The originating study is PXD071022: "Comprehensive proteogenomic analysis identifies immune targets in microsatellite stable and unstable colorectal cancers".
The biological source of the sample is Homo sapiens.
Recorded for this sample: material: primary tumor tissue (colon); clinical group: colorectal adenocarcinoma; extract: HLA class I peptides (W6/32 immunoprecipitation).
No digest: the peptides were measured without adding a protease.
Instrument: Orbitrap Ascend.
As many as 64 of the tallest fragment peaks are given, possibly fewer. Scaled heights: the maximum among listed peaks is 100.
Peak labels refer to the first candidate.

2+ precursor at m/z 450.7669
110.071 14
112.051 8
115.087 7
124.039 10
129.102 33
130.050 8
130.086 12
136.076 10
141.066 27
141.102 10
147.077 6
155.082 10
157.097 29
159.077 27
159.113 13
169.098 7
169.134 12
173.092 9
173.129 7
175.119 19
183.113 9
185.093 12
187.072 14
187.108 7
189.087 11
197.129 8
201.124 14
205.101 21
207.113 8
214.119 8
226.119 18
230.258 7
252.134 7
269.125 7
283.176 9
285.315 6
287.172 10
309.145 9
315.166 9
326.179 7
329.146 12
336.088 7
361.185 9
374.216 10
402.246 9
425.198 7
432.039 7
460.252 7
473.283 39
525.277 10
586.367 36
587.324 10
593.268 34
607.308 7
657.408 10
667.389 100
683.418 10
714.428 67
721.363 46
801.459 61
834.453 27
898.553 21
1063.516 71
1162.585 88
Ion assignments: {"175.119": "y1", "374.216": "y3", "473.283": "y4", "586.367": "y5", "657.408": "y6", "714.428": "y7", "801.459": "y8", "187.108": "b2", "315.166": "b4", "169.098": "b2-H2O", "226.119": "b3-H2O", "159.113": "a2", "287.172": "a4"}
Sequence: VSGAIVAQR
Assignment confidence: high, 99%
Modifications: none | Monoisotopic mass: 899.5189 Da | Precursor mass error: +0.4 ppm | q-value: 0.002